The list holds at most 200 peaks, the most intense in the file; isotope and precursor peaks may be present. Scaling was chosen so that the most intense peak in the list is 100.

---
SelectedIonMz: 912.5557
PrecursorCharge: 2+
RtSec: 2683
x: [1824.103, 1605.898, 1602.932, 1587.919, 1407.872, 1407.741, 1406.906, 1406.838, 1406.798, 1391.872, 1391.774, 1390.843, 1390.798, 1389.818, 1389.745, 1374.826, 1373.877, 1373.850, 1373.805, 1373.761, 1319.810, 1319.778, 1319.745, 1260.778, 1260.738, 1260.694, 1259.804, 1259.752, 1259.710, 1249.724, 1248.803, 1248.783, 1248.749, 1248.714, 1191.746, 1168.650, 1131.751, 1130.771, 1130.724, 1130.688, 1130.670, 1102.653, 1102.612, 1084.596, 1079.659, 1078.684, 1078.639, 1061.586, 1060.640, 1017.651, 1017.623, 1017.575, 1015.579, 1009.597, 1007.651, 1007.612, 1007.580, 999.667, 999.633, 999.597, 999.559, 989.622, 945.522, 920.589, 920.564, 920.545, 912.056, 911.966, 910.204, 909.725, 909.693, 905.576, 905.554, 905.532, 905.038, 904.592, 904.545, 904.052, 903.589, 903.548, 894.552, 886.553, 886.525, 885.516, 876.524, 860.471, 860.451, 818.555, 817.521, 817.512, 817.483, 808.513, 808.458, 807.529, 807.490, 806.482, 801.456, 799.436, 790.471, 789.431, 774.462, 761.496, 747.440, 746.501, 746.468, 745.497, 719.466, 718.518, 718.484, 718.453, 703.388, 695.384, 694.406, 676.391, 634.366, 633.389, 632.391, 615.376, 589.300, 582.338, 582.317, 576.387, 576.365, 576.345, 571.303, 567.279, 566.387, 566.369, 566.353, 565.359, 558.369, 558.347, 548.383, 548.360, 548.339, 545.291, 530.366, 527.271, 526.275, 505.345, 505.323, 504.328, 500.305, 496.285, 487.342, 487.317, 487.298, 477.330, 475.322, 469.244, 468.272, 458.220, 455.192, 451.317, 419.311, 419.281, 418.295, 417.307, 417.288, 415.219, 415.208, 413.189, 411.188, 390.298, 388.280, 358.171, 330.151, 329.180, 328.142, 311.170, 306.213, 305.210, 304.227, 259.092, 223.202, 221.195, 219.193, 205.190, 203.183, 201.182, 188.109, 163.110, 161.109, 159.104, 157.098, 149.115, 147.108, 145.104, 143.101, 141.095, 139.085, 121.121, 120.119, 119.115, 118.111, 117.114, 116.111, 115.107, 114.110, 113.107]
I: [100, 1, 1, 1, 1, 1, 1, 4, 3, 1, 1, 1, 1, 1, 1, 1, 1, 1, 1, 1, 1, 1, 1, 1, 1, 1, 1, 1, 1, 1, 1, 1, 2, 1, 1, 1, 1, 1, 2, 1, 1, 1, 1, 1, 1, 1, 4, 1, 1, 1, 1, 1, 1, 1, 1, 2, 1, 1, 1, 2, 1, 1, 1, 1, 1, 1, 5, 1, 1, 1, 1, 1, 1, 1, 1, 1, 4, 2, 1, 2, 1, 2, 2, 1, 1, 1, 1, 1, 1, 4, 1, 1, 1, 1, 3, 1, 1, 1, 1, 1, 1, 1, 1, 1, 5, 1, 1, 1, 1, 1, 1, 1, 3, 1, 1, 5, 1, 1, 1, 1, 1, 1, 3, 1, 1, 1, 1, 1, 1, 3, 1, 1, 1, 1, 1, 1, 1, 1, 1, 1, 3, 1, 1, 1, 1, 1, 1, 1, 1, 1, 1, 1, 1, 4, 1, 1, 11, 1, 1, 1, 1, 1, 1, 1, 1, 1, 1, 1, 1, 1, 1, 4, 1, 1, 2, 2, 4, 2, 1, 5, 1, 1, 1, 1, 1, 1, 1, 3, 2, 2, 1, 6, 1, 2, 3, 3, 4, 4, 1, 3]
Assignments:
ion	m/z
y1	451.32
y2	565.36
y3	694.41
y4	807.49
y5	920.56
y6	1007.61
y7	1078.64
y8	1191.75
y9	1248.75
y10	1319.78
y11	1406.80
b1	418.30
b2	505.32
b3	576.37
b4	633.39
b5	746.47
b6	817.51
b7	904.55
b8	1017.62
b9	1130.72
b10	1259.75
b11	1373.81
y2-NH3	548.34
y3-H2O	676.39
y4-NH3	790.47
y7-H2O	1060.64
y11-NH3²⁺	695.38
b2-H2O	487.32
b3-H2O	558.35
b4-H2O	615.38
b7-H2O	886.53
b8-H2O	999.60
a1	390.30
a2	477.33
prec-H2O²⁺	903.55
prec	1824.10
int(SAGI)	329.18
tag ion	305.21
reporter ion	113.11
reporter ion	114.11
reporter ion	115.11
reporter ion	116.11
reporter ion	117.11
reporter ion	118.11
reporter ion	119.12
reporter ion	120.12
reporter ion	121.12
tag ion+i	306.21
prec-H2O²⁺+i	904.05
Rank 1: (+304.21)-LSAGIASILENK(+304.21) [high, 99%]
Formula: C67[13C]14H142N20[15N]2O24
Calculated mass: 1823.0978 Da
Mass error: -0.5 ppm
Intensity explained: 70%
Bond coverage: 11 of 11
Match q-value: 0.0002
Precursor neutral mass: 1823.097 Da
Stretches of unproven order: none

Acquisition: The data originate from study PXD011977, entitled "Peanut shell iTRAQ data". Sample: Arachis hypogaea. Conditions of this sample: run type: fraction series; material: shell; extract: high-pH reversed-phase peptide fraction; itraq channels: mixed treatment conditions. The protein sample was treated with trypsin for digestion. The mass spectrometer was TripleTOF 5600.